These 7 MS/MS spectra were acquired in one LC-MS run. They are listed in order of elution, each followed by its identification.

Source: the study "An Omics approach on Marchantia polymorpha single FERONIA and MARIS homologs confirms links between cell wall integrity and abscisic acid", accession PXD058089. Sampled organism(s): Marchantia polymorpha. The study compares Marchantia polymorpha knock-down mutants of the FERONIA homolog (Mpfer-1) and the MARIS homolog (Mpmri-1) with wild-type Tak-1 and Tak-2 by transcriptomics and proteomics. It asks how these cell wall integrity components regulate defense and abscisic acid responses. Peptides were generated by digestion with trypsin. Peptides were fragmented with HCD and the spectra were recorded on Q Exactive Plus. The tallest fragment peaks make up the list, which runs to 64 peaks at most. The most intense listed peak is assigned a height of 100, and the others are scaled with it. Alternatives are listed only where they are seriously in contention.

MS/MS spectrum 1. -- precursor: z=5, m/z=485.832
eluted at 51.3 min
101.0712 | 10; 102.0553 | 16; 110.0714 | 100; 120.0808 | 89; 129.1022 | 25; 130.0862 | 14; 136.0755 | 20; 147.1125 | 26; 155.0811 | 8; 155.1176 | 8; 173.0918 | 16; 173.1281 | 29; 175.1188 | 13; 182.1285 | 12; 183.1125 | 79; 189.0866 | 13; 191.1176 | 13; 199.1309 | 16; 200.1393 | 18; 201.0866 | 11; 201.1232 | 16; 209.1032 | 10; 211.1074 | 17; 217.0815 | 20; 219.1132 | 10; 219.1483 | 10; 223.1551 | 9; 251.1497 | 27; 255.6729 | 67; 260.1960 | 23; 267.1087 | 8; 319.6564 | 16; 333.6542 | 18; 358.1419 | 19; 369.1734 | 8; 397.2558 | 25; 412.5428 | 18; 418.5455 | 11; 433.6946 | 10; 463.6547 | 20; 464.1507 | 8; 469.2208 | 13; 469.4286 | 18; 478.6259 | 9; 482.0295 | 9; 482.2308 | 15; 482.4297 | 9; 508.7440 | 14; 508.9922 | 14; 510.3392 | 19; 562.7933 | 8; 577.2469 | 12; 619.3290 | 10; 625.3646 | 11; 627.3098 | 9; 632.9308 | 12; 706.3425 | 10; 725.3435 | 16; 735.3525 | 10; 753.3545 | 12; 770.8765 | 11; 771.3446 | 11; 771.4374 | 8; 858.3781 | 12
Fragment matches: 147.1125: y1 +K | 260.1960: y2 +I | 397.2558: y3 +H | 199.1309: y3^2 | 510.3392: y4 +L | 255.6729: y4^2 | 625.3646: y5 +D | 562.7933: y9^2 | 627.3098: y10^2 +E | 418.5455: y10^3 | 735.3525: y12^2 +TD | 770.8765: y13^2 +A | 129.1022: y1-H2O | 130.0862: y1-NH3 | 211.1074: b2-NH3 | 358.1419: b3-NH3 | 333.6542: b6-H2O^2 | 369.1734: b7-H2O^2 | 433.6946: b8-H2O^2 | 577.2469: b11-H2O^2 | 101.0712: a1 | 200.1393: a2 | 482.0295: precursor-H2O^5 | 155.0811: internal TA-H2O | 173.0918: internal TA | 189.0866: internal TD-CO | 201.0866: internal AE | 209.1032: internal AH | 217.0815: internal TD | 223.1551: internal LH-CO | 251.1497: internal LH | 267.1087: internal EH | 102.0553: immonium E | 110.0714: immonium H | 120.0808: immonium F | 482.2308: precursor-H2O^5 isotope | 482.4297: precursor-H2O^5 2nd isotope
Call: QVM(ox)TAHAEATDEHTNFDLHIK selected as M+1
Certainty: high, 85%
Runners-up: something unlisted [very low, 15%]
Bonds covered: 9 of 20; Stretches of unproven order: Q1-E8, T10-D11, H13-F16

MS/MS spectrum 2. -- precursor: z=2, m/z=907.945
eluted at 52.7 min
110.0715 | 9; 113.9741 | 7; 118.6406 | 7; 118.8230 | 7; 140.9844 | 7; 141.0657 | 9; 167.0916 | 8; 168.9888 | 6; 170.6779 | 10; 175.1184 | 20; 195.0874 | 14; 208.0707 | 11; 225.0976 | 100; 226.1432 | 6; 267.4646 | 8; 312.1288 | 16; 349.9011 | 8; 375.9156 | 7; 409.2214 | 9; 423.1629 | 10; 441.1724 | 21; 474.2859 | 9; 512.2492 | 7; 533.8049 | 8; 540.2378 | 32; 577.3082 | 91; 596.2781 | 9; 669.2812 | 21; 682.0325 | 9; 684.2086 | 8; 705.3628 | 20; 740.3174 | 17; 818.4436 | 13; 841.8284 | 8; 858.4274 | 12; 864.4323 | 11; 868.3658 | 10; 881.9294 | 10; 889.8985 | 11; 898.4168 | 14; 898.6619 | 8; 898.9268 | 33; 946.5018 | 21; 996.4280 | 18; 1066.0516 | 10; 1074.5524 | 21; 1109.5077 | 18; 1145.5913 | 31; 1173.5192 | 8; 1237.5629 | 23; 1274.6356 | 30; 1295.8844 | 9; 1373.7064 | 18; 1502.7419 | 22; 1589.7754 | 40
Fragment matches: 175.1184: y1 +R | 409.2214: y3 +FS | 577.3082: y5 +PA | 705.3628: y6 +Q | 818.4436: y7 +L | 946.5018: y8 +Q | 1074.5524: y9 +Q | 1145.5913: y10 +A | 1274.6356: y11 +E | 1373.7064: y12 +V | 1502.7419: y13 +E | 1589.7754: y14 +S | 225.0976: b2 +SH | 312.1288: b3 +S | 441.1724: b4 +E | 540.2378: b5 +V | 669.2812: b6 +E | 740.3174: b7 +A | 868.3658: b8 +Q | 996.4280: b9 +Q | 1109.5077: b10 +L | 1237.5629: b11 +Q | 423.1629: b4-H2O | 898.4168: precursor-H2O^2 | 898.9268: precursor-NH3^2 | 110.0715: immonium H
Call: SHSEVEAQQLQPAFSR selected as M+1
Certainty: very high, 99%
Runners-up: nothing close
Bonds covered: 12 of 15; Stretches of unproven order: S1-H2, P12-A13, F14-S15

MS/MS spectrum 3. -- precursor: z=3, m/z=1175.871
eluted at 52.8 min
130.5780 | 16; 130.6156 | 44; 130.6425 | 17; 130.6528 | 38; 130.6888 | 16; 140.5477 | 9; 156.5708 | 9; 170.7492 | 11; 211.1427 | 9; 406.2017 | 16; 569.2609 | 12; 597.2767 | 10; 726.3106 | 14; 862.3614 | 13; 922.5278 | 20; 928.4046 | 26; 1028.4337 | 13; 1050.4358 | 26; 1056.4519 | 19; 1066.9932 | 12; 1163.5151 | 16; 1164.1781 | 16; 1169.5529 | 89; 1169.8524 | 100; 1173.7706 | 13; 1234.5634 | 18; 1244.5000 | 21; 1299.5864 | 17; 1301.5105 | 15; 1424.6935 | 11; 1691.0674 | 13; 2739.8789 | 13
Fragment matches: 406.2017: y4 | 569.2609: y5 +Y | 928.4046: y9 | 1056.4519: y10 +Q | 597.2767: y11^2 +H | 726.3106: y14^2 +GSN | 862.3614: y17^2 +SGQ | 1050.4358: y21^2 | 1301.5105: y26^2 | 922.5278: b8 | 1424.6935: b13 | 1234.5634: b24^2
Call: LVLDRPLDDNASDSTSTSGQGSNHQSGNTYGSSR selected as M+2
Certainty: high, 90%
Runners-up: nothing close
Bonds covered: 9 of 33; Stretches of unproven order: L1-D8, D9-D13, S14-T17, S18-Q20, G21-N23, S26-T29, G31-R34

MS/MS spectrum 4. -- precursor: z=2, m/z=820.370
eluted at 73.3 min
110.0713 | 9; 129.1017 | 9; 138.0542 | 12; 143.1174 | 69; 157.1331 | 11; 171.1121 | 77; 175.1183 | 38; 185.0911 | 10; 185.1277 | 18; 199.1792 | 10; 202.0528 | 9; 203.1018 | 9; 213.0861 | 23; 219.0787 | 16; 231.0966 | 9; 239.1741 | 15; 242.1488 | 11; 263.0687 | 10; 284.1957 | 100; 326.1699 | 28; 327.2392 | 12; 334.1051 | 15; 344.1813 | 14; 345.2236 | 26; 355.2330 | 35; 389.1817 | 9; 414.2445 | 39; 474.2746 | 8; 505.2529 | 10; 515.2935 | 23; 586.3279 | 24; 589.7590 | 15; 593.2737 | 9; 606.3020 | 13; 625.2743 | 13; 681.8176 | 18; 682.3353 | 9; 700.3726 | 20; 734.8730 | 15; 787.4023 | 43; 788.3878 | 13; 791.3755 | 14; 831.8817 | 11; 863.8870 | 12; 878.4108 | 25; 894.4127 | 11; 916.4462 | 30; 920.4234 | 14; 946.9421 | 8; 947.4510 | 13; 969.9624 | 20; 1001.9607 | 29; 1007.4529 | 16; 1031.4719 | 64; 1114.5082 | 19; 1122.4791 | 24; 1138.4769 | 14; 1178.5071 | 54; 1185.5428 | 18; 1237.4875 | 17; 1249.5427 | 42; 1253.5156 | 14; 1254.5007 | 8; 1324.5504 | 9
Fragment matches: 175.1183: y1 +R | 345.2236: y3 +GL | 505.2529: y4 +C(cam) | 606.3020: y5 +T | 791.3755: y7 +NA | 878.4108: y8 +S | 1007.4529: y9 +E | 1122.4791: y10 +D | 171.1121: b2 +GI | 284.1957: b3 +L | 355.2330: b4 +A | 143.1174: a2 | 327.2392: a4
Call: GILAM(diox)DESNATC(cam)GLR
Certainty: high, 90%
Runners-up: nothing close
Bonds covered: 11 of 14; From protein: Fructose-bisphosphate aldolase (AXG93_4542s1060, A0A176W271); Stretches of unproven order: G1-I2, N9-A10, G13-L14

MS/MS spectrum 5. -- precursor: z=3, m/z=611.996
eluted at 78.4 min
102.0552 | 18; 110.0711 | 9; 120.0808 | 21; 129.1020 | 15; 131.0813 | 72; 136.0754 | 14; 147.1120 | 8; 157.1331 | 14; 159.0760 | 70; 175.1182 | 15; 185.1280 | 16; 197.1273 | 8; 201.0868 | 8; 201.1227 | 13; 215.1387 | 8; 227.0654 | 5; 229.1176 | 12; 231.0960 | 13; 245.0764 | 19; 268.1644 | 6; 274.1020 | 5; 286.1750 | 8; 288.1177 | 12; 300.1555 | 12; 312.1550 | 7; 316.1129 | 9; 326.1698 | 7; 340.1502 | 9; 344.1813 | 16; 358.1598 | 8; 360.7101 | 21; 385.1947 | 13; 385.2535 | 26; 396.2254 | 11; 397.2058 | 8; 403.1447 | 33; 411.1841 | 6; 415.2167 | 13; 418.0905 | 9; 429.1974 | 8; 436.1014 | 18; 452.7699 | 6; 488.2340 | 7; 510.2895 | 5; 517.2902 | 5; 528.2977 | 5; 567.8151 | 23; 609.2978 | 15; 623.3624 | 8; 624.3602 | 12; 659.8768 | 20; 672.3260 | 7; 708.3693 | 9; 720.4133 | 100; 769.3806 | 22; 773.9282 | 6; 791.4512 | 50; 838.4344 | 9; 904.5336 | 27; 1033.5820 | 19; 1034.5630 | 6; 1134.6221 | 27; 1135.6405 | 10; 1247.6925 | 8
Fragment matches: 175.1182: y1 +R | 385.2535: y3 +PI | 623.3624: y5 +TH | 720.4133: y6 +P | 360.7101: y6^2 | 791.4512: y7 +A | 396.2254: y7^2 | 904.5336: y8 +L | 452.7699: y8^2 | 1033.5820: y9 +E | 517.2902: y9^2 | 1134.6221: y10 +T | 567.8151: y10^2 | 624.3602: y11^2 +L | 659.8768: y12^2 +A | 773.9282: y14^2 +DI | 159.0760: b2 +SA | 288.1177: b3 +Q(deam) | 403.1447: b4 +D | 131.0813: a2 | 157.1331: internal IA-CO | 185.1280: internal IA | 197.1273: internal LT-H2O | 201.0868: internal AQ(deam) | 201.1227: internal DI-CO | 215.1387: internal LT | 229.1176: internal DI | 231.0960: internal TE | 245.0764: internal Q(deam)D | 268.1644: internal ALT-H2O | 286.1750: internal ALT | 300.1555: internal DIA | 316.1129: internal AQ(deam)D | 326.1698: internal LTE-H2O | 344.1813: internal LTE | 358.1598: internal Q(deam)DI | 415.2167: internal ALTE | 429.1974: internal AQ(deam)DI | 102.0552: immonium E | 110.0711: immonium H
Call: SAQ(deam)DIALTELAPTHPIR
Certainty: very high, 99%
Runners-up: nothing close
Bonds covered: 13 of 16; From protein: 14-3-3 domain-containing protein (AXG93_1130s1190, A0A176VJA6); Stretches of unproven order: S1-A2, T13-H14, P15-I16

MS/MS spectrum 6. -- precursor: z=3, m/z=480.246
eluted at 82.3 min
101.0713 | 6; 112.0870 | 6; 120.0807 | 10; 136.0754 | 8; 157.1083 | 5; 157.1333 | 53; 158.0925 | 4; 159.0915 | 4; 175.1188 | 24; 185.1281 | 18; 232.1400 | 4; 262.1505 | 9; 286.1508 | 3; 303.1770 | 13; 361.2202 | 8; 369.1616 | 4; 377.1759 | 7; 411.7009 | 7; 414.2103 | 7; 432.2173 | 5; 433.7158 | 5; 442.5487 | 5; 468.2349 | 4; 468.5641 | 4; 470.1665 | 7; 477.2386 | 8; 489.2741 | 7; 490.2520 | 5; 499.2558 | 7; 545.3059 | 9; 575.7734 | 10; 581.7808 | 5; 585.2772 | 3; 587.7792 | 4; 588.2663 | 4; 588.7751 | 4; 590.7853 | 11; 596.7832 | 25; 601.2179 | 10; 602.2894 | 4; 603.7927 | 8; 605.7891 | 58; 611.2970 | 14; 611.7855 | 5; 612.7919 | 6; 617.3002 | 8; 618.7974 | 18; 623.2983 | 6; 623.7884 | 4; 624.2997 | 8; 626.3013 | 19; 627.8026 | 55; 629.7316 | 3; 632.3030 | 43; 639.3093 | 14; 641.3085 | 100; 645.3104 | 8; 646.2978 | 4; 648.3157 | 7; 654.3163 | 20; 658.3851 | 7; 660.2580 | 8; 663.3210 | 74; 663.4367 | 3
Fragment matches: 175.1188: y1 +R | 303.1770: y2 +Q | 432.2173: y3 +E | 545.3059: y4 +L | 658.3851: y5 +L | 627.8026: y11^2 | 663.3210: y12^2 +A | 442.5487: y12^3 | 185.1281: b2 +LA | 157.1083: y1-H2O | 158.0925: y1-NH3 | 286.1508: y2-NH3 | 414.2103: y3-H2O | 618.7974: y11-H2O^2 | 654.3163: y12-H2O^2 | 157.1333: a2 | 101.0713: immonium Q | 112.0870: immonium R-NH3
Call: LAGAELSTLLEQR, carrying a calcium ion in place of two protons (+37.947 Da) at an undetermined site
Certainty: high, 90%
Runners-up: nothing close
From protein: ATP synthase subunit alpha, mitochondrial (ATPA, P26854)

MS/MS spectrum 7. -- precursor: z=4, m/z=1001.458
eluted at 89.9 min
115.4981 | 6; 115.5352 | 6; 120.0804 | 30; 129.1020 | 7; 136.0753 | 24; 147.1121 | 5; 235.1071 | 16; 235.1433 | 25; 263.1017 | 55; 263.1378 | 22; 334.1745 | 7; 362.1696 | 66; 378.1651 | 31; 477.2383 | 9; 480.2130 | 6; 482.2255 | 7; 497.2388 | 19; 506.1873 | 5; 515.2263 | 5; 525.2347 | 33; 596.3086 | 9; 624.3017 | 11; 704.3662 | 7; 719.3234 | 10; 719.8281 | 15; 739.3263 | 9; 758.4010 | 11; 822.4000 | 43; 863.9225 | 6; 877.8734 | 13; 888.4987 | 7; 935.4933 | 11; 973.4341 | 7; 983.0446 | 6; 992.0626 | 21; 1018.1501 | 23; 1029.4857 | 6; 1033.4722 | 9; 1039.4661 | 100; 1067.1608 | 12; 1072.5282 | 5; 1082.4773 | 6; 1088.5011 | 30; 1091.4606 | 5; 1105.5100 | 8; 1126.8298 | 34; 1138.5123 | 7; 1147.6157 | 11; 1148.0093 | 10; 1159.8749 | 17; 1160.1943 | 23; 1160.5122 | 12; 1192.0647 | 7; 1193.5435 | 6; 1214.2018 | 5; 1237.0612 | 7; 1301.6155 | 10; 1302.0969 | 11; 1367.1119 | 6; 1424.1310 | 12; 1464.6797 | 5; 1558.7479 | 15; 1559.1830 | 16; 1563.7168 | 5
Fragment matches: 147.1121: y1 +K | 482.2255: y4 +TSM(ox) | 822.4000: y8 | 935.4933: y9 +L | 1072.5282: y10 +H | 863.9225: y16^2 | 1193.5435: y22^2 | 1237.0612: y23^2 +S | 1301.6155: y24^2 +E | 1367.1119: y25^2 +M | 1424.1310: y26^2 +N | 973.4341: y27^3 +A | 1039.4661: y29^3 +PT | 1088.5011: y30^3 +F | 1126.8298: y31^3 +D | 1159.8749: y32^3 +V | 1214.2018: y33^3 +Y | 263.1017: b2 +FD | 362.1696: b3 +V | 525.2347: b4 +Y | 624.3017: b5 +V | 739.3263: b6 +D | 129.1020: y1-H2O | 758.4010: y8-CH4SO | 235.1071: a2 | 334.1745: a3 | 497.2388: a4 | 596.3086: a5 | 235.1433: internal VY-CO | 263.1378: internal VY | 378.1651: internal DVY | 515.2263: internal PTANM | 120.0804: immonium F | 136.0753: immonium Y
Call: FDVYVDFPTANMESDVDKSDYVGSFTHLPSGVTSM(ox)K selected as M+1
Certainty: high, 95%
Runners-up: FDVYVDFPTAN(deam)MESDVDKSDYVGSFTHLPSGVTSM(ox)K [very low, 5%]
Deamidation and a 13C precursor both add about 1 Da.
Bonds covered: 18 of 35; Stretches of unproven order: F1-D2, P8-T9, D15-D20, Y21-T26, P29-V32, T33-M35